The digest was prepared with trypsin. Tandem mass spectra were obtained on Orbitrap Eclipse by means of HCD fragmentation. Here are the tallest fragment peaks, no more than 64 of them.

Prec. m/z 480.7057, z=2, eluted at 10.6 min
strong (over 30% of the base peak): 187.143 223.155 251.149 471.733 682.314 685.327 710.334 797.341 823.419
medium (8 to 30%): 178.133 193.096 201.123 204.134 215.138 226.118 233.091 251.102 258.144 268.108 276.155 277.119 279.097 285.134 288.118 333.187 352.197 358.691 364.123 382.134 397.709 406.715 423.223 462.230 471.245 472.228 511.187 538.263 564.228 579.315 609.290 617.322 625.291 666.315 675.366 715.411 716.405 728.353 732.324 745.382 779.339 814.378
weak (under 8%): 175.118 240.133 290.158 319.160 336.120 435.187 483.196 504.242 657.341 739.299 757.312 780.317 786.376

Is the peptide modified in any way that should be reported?
None.

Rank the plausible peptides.
1. YDGYEASR (near certain)

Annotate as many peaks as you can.
175.12: y_1
251.10: a_2
279.10: b_2
288.12: int. EAS
333.19: y_3
336.12: b_3
462.23: y_4
625.29: y_5
682.31: y_6
780.32: y_7-NH3
797.34: y_7